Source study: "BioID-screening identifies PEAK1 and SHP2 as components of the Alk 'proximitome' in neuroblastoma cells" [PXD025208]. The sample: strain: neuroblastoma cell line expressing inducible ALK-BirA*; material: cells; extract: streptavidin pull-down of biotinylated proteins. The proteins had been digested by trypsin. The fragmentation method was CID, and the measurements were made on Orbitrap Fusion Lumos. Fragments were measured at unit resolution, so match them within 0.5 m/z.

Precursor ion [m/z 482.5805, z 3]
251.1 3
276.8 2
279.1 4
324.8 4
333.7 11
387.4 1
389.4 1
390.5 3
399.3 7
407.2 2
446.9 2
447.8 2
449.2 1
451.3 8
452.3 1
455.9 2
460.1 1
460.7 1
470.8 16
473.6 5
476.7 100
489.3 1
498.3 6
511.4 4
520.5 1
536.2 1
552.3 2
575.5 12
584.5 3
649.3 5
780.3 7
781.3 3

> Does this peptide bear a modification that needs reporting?
Yes, the peptide bears a TMTpro tag on K9.

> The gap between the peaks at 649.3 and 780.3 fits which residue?
The two peaks differ by 131.0; this matches methionine (M), residue mass 131.0.

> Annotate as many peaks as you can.
* 251.1 = a2
* 276.8 = y2²⁺
* 279.1 = b2
* 333.7 = y3²⁺
* 399.3 = y4²⁺
* 451.3 = y1
* 452.3 = y1 13C
* 455.9 = y5²⁺
* 476.7 = prec-H2O³⁺
* 498.3 = b8²⁺
* 511.4 = y6-H2O²⁺
* 536.2 = b4
* 575.5 = y7-H2O²⁺
* 584.5 = y7²⁺
* 649.3 = b5
* 780.3 = b6
* 781.3 = b6 13C

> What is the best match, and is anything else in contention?
* DYQELMNTK[TMTpro]	almost certain, 99%